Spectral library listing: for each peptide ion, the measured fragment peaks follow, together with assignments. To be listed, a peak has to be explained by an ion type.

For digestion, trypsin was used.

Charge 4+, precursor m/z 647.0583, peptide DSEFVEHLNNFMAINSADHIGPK
104.05	156	immonium M
110.07	250	immonium H
120.08	999	immonium F
147.11	48	y(1)
301.19	80	y(3)
314.10	124	b(3)-H2O
332.11	53	b(3)
551.33	86	y(5)
666.36	81	y(6)
737.39	118	y(7)
824.43	252	y(8)
921.45	174	y(9)-NH3
938.47	566	y(9)
1051.55	135	y(10)
1105.56	37	y(11)-NH3
1122.59	160	y(11)
1185.53	58	b(10)
1332.60	46	b(11)
Certainty: 0.99

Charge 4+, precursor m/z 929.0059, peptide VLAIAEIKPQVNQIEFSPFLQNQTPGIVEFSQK
101.07	105	immonium Q
120.08	221	immonium F
213.16	519	b(2)
217.13	122	internal PF-CO
229.12	83	internal VE
245.13	189	internal PF
268.17	74	internal PGI
284.20	508	b(3)
314.17	60	internal IAE
332.16	62	internal FSP
358.21	78	internal PFL
362.20	113	y(3)
385.21	69	internal AIAE
397.28	86	b(4)
496.28	91	internal PGIVE
509.27	163	y(4)
567.29	80	internal PQVNQ
597.36	162	b(6)
600.31	48	internal PFLQN
620.30	53	y(5)-H2O
638.31	187	y(5)
710.44	91	b(7)
728.37	69	internal PFLQNQ
737.38	238	y(6)
850.46	78	y(7)
897.50	46	b(16)(2+)
907.49	150	y(8)
986.52	62	y(9)-H2O
1004.54	999	y(9)
1105.58	294	y(10)
1162.70	50	b(11)
1216.63	80	y(11)-NH3
1233.65	64	y(11)
1276.76	48	b(12)
1347.69	92	y(12)
1404.83	111	b(13)
1457.73	56	y(13)-H2O
Certainty: 0.99